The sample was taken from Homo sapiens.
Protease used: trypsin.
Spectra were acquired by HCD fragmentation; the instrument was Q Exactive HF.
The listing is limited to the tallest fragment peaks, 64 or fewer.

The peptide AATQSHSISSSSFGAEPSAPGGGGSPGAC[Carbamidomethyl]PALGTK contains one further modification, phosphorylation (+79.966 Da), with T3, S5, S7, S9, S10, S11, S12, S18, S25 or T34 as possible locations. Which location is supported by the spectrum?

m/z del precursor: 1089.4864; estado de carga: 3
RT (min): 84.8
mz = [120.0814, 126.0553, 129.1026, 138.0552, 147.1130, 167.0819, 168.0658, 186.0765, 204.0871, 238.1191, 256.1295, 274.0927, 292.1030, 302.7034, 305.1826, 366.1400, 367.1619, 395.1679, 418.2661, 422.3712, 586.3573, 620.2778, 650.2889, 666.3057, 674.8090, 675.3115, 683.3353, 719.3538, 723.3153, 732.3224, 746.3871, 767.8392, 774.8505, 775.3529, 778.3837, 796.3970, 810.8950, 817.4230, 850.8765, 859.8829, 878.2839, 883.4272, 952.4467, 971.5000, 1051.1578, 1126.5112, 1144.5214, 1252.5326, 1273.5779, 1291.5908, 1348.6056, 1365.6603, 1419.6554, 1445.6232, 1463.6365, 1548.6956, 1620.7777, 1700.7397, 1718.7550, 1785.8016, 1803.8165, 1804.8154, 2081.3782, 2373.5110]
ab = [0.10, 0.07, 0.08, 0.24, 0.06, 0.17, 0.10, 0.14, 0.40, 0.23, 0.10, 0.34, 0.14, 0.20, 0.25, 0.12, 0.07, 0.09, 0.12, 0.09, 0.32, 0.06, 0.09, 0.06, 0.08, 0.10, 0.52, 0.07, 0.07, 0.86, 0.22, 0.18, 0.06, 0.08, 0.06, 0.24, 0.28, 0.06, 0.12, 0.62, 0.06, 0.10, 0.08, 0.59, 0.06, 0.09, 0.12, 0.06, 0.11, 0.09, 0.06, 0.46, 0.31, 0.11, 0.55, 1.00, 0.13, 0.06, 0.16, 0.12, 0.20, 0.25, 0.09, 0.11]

y_16++ at 732.3224, y_16+ at 1463.6365 and b_19+ at 1803.8165: consistent with S25, not with S18. S25 accounts for y_3+ at 305.1826, y_6+ at 586.3573 and y_10+ at 971.5000, which T34 cannot do. S25 accounts for y_16++ at 732.3224, y_19++ at 859.8829 and b_16+ at 1548.6956, which S12 cannot do. The modified site is S25, giving AATQSHSISSSSFGAEPSAPGGGGS[Phospho]PGAC[Carbamidomethyl]PALGTK.

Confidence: 0.99
Annotated peaks: 147.1130 y_1+, 305.1826 y_3+, 418.2661 y_4+, 586.3573 y_6+, 746.3871 y_7+, 817.4230 y_8+, 971.5000 y_10+, 1252.5326 y_13+, 1463.6365 y_16+, 732.3224 y_16++, 767.8392 y_17++, 1718.7550 y_19+, 859.8829 y_19++, 796.3970 b_8+, 883.4272 b_9+, 1144.5214 b_12+, 1291.5908 b_13+, 1348.6056 b_14+, 674.8090 b_14++, 1419.6554 b_15+, 1548.6956 b_16+, 774.8505 b_16++, 1803.8165 b_19+, 129.1026 y_1-H2O+, 1365.6603 y_16-H3PO4+, 1445.6232 y_16-H2O+, 683.3353 y_16-H3PO4++, 723.3153 y_16-H2O++, 1620.7777 y_19-H3PO4+, 1700.7397 y_19-H2O+, 810.8950 y_19-H3PO4++, 850.8765 y_19-H2O++, 778.3837 b_8-H2O+, 952.4467 b_10-H2O+, 1126.5112 b_12-H2O+, 1273.5779 b_13-H2O+, 1785.8016 b_19-H2O+, 238.1191 internal-PSA-H2O, 256.1295 internal-PSA, 120.0814 imm F, 675.3115 b_14++ isotope, 775.3529 b_16++ isotope, 1804.8154 b_19+ isotope